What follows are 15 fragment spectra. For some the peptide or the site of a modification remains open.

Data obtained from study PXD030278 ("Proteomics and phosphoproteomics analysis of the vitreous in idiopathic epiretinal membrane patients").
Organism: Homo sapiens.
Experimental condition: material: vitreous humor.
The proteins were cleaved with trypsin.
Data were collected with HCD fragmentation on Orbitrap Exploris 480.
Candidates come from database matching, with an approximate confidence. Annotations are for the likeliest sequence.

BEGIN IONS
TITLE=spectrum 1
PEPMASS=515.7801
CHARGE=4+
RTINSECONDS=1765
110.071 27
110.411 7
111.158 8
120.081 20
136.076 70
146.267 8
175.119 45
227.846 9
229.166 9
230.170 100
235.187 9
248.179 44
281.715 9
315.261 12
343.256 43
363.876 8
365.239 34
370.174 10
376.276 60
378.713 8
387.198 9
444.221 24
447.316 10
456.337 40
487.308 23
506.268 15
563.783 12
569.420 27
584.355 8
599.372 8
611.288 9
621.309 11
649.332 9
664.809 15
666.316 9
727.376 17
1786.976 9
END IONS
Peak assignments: 175.12 -> y1; 387.20 -> y3; 727.38 -> y7; 506.27 -> y9(2+); 563.78 -> y10(2+); 621.31 -> y11(2+); 664.81 -> y12(2+); 343.26 -> b1; 456.34 -> b2; 569.42 -> b3; 370.17 -> y3-NH3; 315.26 -> a1; 136.08 -> imm. Y; 230.17 -> intact tag
Best match: [TMT6plex]-LLIYSN[Deamidated]N[Deamidated]QRPSGVPDR
Conf.: 95%
PTMs: a TMT 6/10/11-plex tag on the N-terminus, deamidation on N6 and deamidation on N7
Theoretical neutral mass: 2059.0901 Da
Explained intensity: 54%
Cleavages seen: 10 of 15
Stretches of unproven order: Q8-R9, P10-V13, P14-D15

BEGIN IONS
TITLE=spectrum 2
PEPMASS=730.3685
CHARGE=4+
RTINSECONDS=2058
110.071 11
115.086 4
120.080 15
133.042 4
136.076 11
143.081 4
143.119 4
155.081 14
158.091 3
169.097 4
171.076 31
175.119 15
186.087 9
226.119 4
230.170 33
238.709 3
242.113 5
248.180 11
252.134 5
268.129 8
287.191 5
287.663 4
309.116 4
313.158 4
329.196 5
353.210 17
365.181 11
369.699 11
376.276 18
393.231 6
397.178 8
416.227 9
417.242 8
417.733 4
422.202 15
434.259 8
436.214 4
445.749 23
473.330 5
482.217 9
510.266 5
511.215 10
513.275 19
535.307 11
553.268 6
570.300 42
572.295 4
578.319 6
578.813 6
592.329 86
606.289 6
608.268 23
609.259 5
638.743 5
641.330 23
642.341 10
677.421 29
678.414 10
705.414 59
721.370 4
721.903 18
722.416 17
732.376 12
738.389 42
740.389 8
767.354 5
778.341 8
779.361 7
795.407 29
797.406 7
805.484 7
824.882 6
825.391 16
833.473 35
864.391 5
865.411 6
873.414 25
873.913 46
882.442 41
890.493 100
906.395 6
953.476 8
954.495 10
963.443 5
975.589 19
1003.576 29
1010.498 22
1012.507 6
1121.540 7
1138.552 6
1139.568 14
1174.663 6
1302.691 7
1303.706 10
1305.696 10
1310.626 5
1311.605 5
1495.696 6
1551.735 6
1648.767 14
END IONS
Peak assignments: 175.12 -> y1; 329.20 -> y3; 416.23 -> y4; 513.28 -> y5; 570.30 -> y6; 641.33 -> y7; 738.39 -> y8; 369.70 -> y8(2+); 795.41 -> y9; 882.44 -> y10; 953.48 -> y11; 1010.50 -> y12; 1138.55 -> y13; 1648.77 -> y19; 824.88 -> y19(2+); 873.41 -> y20(2+); 287.19 -> b1; 434.26 -> b2; 535.31 -> b3; 592.33 -> b4; 705.41 -> b5; 833.47 -> b6; 890.49 -> b7; 1003.58 -> b8; 158.09 -> y1-NH3; 553.27 -> y6-NH3; 721.37 -> y8-NH3; 865.41 -> y10-NH3; 1121.54 -> y13-NH3; 767.35 -> y18-H2O(2+); 677.42 -> a5; 143.08 -> P[Oxidation]G-CO internal; 155.08 -> GP internal; 169.10 -> PA internal; 171.08 -> P[Oxidation]G internal; 186.09 -> QG internal; 226.12 -> GPA internal; 242.11 -> GPS internal; 252.13 -> GPP internal; 268.13 -> P[Oxidation]GP internal; 365.18 -> P[Oxidation]GPP internal; 422.20 -> P[Oxidation]GPPG internal; 511.22 -> PGPSGD internal; 120.08 -> imm. F; 230.17 -> intact tag; 873.91 -> y20(2+) iso1
Best match: [TMT6plex]-GFTGLQGLP[Oxidation]GPPGPSGDQGASGPAGPSGPR
Conf.: 70%

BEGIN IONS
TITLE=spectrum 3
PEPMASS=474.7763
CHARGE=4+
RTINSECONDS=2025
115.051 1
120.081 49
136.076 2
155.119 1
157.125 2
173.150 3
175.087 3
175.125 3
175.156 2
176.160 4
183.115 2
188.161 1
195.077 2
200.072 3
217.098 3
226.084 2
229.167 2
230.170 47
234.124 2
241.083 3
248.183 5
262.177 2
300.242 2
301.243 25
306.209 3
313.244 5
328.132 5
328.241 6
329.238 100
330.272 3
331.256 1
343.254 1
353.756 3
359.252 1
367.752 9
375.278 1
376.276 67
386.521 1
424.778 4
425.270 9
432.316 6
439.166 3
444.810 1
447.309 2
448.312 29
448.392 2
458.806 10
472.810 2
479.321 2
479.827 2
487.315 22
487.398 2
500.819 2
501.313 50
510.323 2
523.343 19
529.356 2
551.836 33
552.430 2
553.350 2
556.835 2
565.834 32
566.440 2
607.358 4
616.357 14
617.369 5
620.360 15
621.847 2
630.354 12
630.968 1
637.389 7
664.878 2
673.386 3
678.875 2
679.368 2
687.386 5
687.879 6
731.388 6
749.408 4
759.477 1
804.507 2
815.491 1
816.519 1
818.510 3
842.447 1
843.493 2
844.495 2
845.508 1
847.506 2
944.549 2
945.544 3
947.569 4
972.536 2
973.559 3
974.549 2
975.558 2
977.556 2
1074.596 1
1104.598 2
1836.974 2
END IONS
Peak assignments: none made
Best match: unknown

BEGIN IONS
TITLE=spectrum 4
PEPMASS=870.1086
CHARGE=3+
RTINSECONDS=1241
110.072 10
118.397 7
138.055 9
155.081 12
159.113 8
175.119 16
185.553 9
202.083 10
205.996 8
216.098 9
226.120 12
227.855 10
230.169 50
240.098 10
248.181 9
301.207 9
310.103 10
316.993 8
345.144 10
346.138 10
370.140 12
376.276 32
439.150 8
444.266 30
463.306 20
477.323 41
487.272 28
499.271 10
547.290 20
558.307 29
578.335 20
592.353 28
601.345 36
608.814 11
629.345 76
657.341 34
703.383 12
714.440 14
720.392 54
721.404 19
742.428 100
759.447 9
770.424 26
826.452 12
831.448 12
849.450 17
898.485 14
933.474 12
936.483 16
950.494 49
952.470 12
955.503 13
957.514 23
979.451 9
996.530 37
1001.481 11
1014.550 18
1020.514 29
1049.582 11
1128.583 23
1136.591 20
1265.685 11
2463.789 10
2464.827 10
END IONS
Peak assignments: none made
Best match: no peptide assigned

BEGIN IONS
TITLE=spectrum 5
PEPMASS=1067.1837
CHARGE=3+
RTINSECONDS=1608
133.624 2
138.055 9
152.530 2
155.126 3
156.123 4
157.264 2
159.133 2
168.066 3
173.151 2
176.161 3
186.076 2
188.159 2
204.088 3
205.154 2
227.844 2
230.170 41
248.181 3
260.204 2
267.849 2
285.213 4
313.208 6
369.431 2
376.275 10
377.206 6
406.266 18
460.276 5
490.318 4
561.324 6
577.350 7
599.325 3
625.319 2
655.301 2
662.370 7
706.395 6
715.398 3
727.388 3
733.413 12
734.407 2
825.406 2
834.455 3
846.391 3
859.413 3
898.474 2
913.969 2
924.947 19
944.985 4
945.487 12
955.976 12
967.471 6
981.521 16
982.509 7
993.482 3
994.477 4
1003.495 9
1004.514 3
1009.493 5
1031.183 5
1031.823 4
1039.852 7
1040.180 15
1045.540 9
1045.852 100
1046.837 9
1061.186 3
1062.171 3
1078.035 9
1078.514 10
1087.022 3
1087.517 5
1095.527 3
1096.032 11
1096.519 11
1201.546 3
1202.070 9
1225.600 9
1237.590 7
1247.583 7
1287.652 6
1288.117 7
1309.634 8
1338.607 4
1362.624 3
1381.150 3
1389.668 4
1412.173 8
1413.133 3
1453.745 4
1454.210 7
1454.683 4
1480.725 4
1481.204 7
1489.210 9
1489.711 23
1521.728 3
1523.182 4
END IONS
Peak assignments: 376.28 -> y1; 490.32 -> y2; 577.35 -> y3; 706.40 -> y4; 834.46 -> y5; 981.52 -> y6; 1225.60 -> y8; 924.95 -> y11(2+); 1096.03 -> y14(2+); 1202.07 -> y16(2+); 1237.59 -> y17(2+); 1288.12 -> y18(2+); 1412.17 -> y20(2+); 377.21 -> b1; 625.32 -> b3; 1009.49 -> b7; 1247.58 -> b17(2+); 1087.02 -> y14-H2O(2+); 1087.52 -> y14-NH3(2+); 460.28 -> b2-CH4SO; 561.32 -> b3-CH4SO; 662.37 -> b4-CH4SO; 733.41 -> b5-CH4SO; 945.49 -> b7-CH4SO; 1287.65 -> b10-CH4SO; 1045.85 -> p-CH4SO(3+); 1061.19 -> p-H2O(3+); 230.17 -> intact tag
Best match: [TMT6plex]-M[Oxidation]FTTAPDQVDK[TMT6plex]EDEDFQESNK[TMT6plex] and a sodium ion in place of a proton (+21.982 Da), position not fixed by the fragments
Conf.: 90%

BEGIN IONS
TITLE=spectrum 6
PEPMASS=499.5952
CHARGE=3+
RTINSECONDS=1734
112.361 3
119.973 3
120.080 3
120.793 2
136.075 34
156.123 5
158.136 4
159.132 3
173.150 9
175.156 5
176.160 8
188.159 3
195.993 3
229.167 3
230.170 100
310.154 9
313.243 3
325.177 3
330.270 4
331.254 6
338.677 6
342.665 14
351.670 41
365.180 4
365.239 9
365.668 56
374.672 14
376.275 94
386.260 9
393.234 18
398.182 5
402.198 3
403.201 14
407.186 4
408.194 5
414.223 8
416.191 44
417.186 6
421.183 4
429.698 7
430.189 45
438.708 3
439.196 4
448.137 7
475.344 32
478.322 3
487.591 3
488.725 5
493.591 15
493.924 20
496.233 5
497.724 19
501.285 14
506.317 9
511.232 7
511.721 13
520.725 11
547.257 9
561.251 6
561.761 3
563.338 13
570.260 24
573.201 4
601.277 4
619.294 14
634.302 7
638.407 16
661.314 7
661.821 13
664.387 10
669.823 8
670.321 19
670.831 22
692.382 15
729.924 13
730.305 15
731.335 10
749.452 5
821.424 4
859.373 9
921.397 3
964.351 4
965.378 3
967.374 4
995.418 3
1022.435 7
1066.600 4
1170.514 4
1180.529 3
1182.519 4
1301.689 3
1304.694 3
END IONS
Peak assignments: 376.28 -> y1; 475.34 -> y2; 638.41 -> y3; 403.20 -> y4(2+); 496.23 -> y6(2+); 393.23 -> b1; 506.32 -> b2; 563.34 -> b3; 692.38 -> b4; 859.37 -> b5; 1022.44 -> b6; 365.24 -> a1; 478.32 -> a2; 664.39 -> a4; 493.59 -> p-H2O(3+); 493.92 -> p-NH3(3+); 136.08 -> imm. Y; 230.17 -> intact tag
Best match: [TMT6plex]-YLGEEYVK[TMT6plex] with a calcium ion in place of two protons (+37.947 Da); the site is not settled
Conf.: 90%

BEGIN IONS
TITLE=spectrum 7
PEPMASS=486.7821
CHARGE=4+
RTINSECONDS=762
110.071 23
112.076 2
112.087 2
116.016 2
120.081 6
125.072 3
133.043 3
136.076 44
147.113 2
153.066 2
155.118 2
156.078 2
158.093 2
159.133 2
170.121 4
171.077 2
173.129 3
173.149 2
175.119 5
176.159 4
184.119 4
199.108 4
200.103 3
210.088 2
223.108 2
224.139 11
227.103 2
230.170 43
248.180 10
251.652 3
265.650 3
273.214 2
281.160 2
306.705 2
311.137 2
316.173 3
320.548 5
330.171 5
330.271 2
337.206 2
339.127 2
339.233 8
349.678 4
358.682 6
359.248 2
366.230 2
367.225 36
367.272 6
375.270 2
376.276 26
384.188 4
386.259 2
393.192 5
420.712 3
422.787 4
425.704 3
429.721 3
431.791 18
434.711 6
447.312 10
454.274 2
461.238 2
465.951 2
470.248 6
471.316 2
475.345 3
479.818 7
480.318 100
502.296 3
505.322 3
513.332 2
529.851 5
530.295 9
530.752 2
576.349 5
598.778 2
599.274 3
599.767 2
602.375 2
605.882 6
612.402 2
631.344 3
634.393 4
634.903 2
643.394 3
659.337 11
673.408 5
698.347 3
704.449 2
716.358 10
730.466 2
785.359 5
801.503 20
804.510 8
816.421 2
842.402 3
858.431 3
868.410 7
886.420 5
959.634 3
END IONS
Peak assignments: 376.28 -> y1; 367.27 -> y2(2+); 431.79 -> y3(2+); 959.63 -> y4; 480.32 -> y4(2+); 320.55 -> y4(3+); 529.85 -> y5(2+); 643.39 -> y8(2+); 367.23 -> b1; 184.12 -> b1(2+); 530.30 -> b2; 265.65 -> b2(2+); 659.34 -> b3; 330.17 -> b3(2+); 716.36 -> b4; 358.68 -> b4(2+); 393.19 -> b5(2+); 886.42 -> b6; 359.25 -> y1-NH3; 422.79 -> y3-H2O(2+); 471.32 -> y4-H2O(2+); 605.88 -> y7-H2O(2+); 634.39 -> y8-H2O(2+); 698.35 -> b4-H2O; 349.68 -> b4-H2O(2+); 384.19 -> b5-H2O(2+); 868.41 -> b6-H2O; 434.71 -> b6-H2O(2+); 339.23 -> a1; 502.30 -> a2; 631.34 -> a3; 858.43 -> a6; 153.07 -> S[Dehydrated]T-H2O internal; 171.08 -> S[Dehydrated]T internal; 199.11 -> PE-CO internal; 227.10 -> PE internal; 110.07 -> imm. H; 136.08 -> imm. Y; 230.17 -> intact tag
Best match: [TMT6plex]-HYEGS[Dehydrated]TVPEK[TMT6plex]K[TMT6plex]
Conf.: 75%
Other contenders: [TMT6plex]-HYEGST[Dehydrated]VPEK[TMT6plex]K[TMT6plex] (prob. 15%)

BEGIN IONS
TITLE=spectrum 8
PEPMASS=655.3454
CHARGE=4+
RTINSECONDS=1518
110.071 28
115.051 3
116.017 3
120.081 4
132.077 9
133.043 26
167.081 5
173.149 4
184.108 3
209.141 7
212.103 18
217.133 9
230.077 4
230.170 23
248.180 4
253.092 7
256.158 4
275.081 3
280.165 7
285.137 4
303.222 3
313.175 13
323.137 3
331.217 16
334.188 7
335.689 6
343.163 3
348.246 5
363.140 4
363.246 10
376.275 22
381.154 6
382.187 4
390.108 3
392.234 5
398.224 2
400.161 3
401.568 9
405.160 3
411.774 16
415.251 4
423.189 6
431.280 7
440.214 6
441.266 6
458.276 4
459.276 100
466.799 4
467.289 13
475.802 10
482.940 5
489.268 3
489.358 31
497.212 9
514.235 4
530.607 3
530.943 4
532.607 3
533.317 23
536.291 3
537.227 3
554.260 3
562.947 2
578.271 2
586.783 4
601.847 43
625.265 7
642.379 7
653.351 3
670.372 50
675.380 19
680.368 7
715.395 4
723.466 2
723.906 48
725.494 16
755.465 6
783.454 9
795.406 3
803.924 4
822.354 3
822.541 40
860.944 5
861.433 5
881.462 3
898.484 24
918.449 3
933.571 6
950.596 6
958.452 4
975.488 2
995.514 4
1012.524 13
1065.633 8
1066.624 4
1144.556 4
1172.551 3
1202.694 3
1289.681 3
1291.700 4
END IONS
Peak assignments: 803.92 -> y11(2+); 536.29 -> y11(3+); 860.94 -> y12(2+); 918.45 -> y13(2+); 331.22 -> b1; 459.28 -> b2; 670.37 -> b4; 783.45 -> b5; 898.48 -> b6; 1012.52 -> b7; 795.41 -> y11-NH3(2+); 441.27 -> b2-H2O; 653.35 -> b4-NH3; 881.46 -> b6-NH3; 995.51 -> b7-NH3; 303.22 -> a1; 431.28 -> a2; 642.38 -> a4; 755.47 -> a5; 343.16 -> NLD internal; 381.15 -> HDQ internal; 382.19 -> PFH internal; 400.16 -> FHD internal; 440.21 -> PNLD internal; 497.21 -> PFHD internal; 554.26 -> PNLDN internal; 110.07 -> imm. H; 120.08 -> imm. F; 230.17 -> intact tag
Best match: [TMT6plex]-TQPNLDNCPFHDQPHLK[TMT6plex]R
Conf.: 65%

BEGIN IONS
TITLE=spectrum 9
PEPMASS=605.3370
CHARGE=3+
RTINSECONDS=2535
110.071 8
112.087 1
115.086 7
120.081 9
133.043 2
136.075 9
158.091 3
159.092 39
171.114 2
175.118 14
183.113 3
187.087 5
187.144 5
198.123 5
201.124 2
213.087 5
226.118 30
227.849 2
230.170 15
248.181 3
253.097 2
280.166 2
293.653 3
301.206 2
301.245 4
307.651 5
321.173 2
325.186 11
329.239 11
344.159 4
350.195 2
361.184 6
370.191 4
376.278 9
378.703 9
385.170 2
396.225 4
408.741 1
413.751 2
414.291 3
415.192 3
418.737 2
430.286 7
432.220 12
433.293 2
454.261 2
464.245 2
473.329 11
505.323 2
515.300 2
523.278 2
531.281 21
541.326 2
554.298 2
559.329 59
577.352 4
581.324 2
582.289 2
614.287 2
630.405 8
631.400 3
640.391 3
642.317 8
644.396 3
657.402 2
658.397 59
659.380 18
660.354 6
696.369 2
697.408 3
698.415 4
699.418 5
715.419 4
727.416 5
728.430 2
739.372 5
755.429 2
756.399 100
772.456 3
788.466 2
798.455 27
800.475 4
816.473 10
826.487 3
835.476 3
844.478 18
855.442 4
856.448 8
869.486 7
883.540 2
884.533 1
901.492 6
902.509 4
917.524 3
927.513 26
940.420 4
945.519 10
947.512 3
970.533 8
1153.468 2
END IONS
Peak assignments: 175.12 -> y1; 361.18 -> y3; 432.22 -> y4; 756.40 -> y7; 378.70 -> y7(2+); 869.49 -> y8; 970.53 -> y9; 329.24 -> b1; 430.29 -> b2; 559.33 -> b3; 658.40 -> b4; 844.48 -> b5; 945.52 -> b6; 158.09 -> y1-NH3; 344.16 -> y3-NH3; 415.19 -> y4-NH3; 642.32 -> y6-NH3; 739.37 -> y7-NH3; 370.19 -> y7-NH3(2+); 640.39 -> b4-H2O; 927.51 -> b6-H2O; 301.25 -> a1; 630.41 -> a4; 917.52 -> a6; 171.11 -> VA internal; 198.12 -> PQ-CO internal; 226.12 -> PQ internal; 325.19 -> PQV internal; 396.23 -> PQVA internal; 582.29 -> PQVAGQ[Deamidated] internal; 112.09 -> imm. R-NH3; 159.09 -> imm. W; 230.17 -> intact tag
Best match: [TMT6plex]-VTEVWTLPQVAGQ[Deamidated]R
Conf.: 98%
PTMs: a TMT 6/10/11-plex tag on the N-terminus and deamidation on Q13
Theoretical neutral mass: 1812.9937 Da
Explained intensity: 63%
Cleavages seen: 10 of 13
Stretches of unproven order: P8-V10, G12-Q13

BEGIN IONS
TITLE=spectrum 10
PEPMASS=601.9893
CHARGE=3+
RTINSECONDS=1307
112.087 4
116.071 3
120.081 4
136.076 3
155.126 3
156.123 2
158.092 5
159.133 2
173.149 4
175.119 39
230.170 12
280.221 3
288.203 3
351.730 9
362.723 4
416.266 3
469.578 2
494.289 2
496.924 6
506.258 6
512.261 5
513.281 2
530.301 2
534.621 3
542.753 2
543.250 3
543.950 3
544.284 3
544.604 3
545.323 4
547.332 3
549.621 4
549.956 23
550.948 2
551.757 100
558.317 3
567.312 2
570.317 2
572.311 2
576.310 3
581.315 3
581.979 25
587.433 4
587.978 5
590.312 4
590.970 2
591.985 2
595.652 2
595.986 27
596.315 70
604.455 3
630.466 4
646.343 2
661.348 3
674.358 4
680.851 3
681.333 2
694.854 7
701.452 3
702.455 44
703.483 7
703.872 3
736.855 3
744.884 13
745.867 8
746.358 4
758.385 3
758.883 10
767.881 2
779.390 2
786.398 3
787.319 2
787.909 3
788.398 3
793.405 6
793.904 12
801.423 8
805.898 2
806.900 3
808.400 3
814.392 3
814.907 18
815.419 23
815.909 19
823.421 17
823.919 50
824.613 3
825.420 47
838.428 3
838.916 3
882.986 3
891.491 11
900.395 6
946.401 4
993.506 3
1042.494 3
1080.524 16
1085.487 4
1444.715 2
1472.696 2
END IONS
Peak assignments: 175.12 -> y1; 288.20 -> y2; 416.27 -> y3; 530.30 -> y4; 661.35 -> y5; 993.51 -> y8; 1080.52 -> y9; 587.43 -> b1; 362.72 -> b2(2+); 572.31 -> b6(2+); 694.85 -> b8(2+); 758.88 -> b9(2+); 815.42 -> b10(2+); 158.09 -> y1-NH3; 513.28 -> y4-NH3; 595.99 -> p-H2O(3+); 596.32 -> p-NH3(3+); 112.09 -> imm. R-NH3; 120.08 -> imm. F; 230.17 -> intact tag
Best match: [TMT6plex]-K[TMT6plex]DSGFQMNQLR with a sodium ion in place of a proton (+21.982 Da) (unlocalised)
Conf.: 90%

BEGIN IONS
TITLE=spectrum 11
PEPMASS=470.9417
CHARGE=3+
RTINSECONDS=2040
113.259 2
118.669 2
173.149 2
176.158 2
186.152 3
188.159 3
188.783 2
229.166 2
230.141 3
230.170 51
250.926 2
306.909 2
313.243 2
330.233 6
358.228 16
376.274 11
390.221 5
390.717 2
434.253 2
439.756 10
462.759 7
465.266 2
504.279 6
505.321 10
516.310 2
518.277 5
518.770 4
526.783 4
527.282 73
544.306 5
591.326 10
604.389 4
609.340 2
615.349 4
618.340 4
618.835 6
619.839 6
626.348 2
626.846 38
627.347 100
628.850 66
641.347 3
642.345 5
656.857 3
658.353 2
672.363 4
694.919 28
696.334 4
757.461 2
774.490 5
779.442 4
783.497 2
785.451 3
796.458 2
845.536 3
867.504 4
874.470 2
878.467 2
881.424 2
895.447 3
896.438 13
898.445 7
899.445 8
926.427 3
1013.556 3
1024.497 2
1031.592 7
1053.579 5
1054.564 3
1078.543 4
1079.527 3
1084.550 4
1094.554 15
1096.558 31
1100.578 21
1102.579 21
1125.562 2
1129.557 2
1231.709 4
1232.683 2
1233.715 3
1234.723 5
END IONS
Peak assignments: 376.27 -> y1; 796.46 -> y5; 867.50 -> y6; 434.25 -> y6(2+); 1053.58 -> y7; 358.23 -> b1; 544.31 -> b2; 615.35 -> b3; 672.36 -> b4; 785.45 -> b5; 609.34 -> y3-NH3; 779.44 -> y5-NH3; 390.22 -> y5-NH3(2+); 527.28 -> b2-NH3; 330.23 -> a1; 516.31 -> a2; 465.27 -> p-NH3(3+); 230.17 -> intact tag
Best match: [TMT6plex]-QWAGLVEK[TMT6plex] with a sodium ion in place of a proton (+21.982 Da); the site is not settled
Conf.: 90%

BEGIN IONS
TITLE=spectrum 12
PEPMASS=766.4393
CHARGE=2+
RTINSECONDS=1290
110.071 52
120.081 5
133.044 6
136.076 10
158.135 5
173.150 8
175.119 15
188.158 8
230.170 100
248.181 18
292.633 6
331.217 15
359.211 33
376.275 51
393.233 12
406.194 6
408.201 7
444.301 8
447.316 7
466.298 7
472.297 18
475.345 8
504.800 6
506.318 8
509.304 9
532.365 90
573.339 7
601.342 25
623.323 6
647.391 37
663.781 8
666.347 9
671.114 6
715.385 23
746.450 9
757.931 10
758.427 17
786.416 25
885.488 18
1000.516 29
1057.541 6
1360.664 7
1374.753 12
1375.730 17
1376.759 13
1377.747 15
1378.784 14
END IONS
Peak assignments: 376.28 -> y1; 475.35 -> y2; 532.37 -> y3; 647.39 -> y4; 746.45 -> y5; 359.21 -> b1; 472.30 -> b2; 601.34 -> b3; 715.39 -> b4; 786.42 -> b5; 885.49 -> b6; 1000.52 -> b7; 1057.54 -> b8; 331.22 -> a1; 444.30 -> a2; 573.34 -> a3; 758.43 -> a5; 757.93 -> p-NH3(2+); 230.17 -> intact tag
Best match: [TMT6plex]-EIQ[Deamidated]NAVN[Deamidated]GVK[TMT6plex]
Conf.: 95%
PTMs: a TMT 6/10/11-plex tag on the N-terminus, deamidation on Q3, deamidation on N7 and a TMT 6/10/11-plex tag on K10
Theoretical neutral mass: 1530.8659 Da
Explained intensity: 64%
Cleavages seen: 9 of 9
Stretches of unproven order: none

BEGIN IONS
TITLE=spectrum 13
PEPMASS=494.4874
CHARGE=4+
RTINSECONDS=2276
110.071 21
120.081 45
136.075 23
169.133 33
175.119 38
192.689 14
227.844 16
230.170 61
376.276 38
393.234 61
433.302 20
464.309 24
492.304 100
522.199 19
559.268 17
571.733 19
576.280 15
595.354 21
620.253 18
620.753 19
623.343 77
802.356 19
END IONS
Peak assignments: 175.12 -> y1; 522.20 -> y8(2+); 571.73 -> y9(2+); 620.25 -> y10(2+); 393.23 -> b1; 492.30 -> b2; 623.34 -> b3; 559.27 -> y4-NH3; 802.36 -> y6-NH3; 464.31 -> a2; 595.35 -> a3; 136.08 -> imm. Y; 230.17 -> intact tag; 620.75 -> y10(2+) iso1
Best match: [TMT6plex]-YVMLPVADQDQC[Carbamidomethyl]IR with a calcium ion in place of two protons (+37.947 Da); the site is not settled
Conf.: 90%

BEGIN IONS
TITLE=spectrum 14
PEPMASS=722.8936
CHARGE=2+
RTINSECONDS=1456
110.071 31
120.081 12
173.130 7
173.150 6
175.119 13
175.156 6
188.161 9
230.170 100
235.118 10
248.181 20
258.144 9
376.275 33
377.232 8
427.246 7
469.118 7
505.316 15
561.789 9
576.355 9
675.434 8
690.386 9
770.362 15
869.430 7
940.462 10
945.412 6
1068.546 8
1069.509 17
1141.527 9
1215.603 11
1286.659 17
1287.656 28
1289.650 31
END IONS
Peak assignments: 376.28 -> y1; 505.32 -> y2; 576.36 -> y3; 675.43 -> y4; 1068.55 -> y7; 377.23 -> b1; 770.36 -> b4; 869.43 -> b5; 940.46 -> b6; 1069.51 -> b7; 120.08 -> imm. F; 230.17 -> intact tag
Best match: [TMT6plex]-FM[Dioxidation]ETVAEK[TMT6plex]
Conf.: 85%
PTMs: a TMT 6/10/11-plex tag on the N-terminus, dioxidation on M2 and a TMT 6/10/11-plex tag on K8
Theoretical neutral mass: 1443.7685 Da
Explained intensity: 50%
Cleavages seen: 5 of 7
Stretches of unproven order: M2-T4

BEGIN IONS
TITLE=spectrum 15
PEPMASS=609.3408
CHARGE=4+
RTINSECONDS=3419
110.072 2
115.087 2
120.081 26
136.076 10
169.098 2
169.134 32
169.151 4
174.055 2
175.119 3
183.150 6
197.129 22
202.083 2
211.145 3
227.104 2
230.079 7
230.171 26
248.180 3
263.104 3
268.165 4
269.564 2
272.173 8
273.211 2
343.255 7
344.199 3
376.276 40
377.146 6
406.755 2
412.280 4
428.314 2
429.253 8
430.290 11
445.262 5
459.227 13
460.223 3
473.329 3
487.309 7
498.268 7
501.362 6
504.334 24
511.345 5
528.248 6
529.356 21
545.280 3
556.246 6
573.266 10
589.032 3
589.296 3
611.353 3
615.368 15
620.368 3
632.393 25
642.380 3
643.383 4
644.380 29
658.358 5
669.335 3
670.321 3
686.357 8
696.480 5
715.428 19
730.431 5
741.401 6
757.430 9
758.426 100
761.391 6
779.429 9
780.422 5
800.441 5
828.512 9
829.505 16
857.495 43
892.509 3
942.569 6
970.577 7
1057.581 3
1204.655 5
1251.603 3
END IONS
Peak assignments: 376.28 -> y1; 504.33 -> y2; 632.39 -> y3; 779.43 -> y4; 892.51 -> y5; 343.26 -> b1; 430.29 -> b2; 529.36 -> b3; 644.38 -> b4; 758.43 -> b5; 857.50 -> b6; 970.58 -> b7; 487.31 -> y2-NH3; 615.37 -> y3-NH3; 715.43 -> y4-CH4SO; 828.51 -> y5-CH4SO; 1057.58 -> y7-CH4SO; 1204.66 -> y8-CH4SO; 780.42 -> y11-H2O(2+); 412.28 -> b2-H2O; 511.35 -> b3-H2O; 741.40 -> b5-NH3; 501.36 -> a3; 730.43 -> a5; 169.13 -> PV-CO internal; 183.15 -> LP-CO internal; 197.13 -> PV internal; 202.08 -> N[Deamidated]N-CO internal; 211.15 -> LP internal; 230.08 -> N[Deamidated]N internal; 263.10 -> FD internal; 344.20 -> PVF internal; 377.15 -> FDN internal; 459.23 -> PVFD internal; 573.27 -> PVFDN internal; 120.08 -> imm. F; 230.17 -> intact tag
Best match: [TMT6plex]-ISVN[Deamidated]NVLPVFDNLM[Oxidation]QQK[TMT6plex]
Conf.: 95%
PTMs: a TMT 6/10/11-plex tag on the N-terminus, deamidation on N4, oxidation on M14 and a TMT 6/10/11-plex tag on K17
Theoretical neutral mass: 2433.3343 Da
Explained intensity: 76%
Cleavages seen: 12 of 16
Stretches of unproven order: P8-N12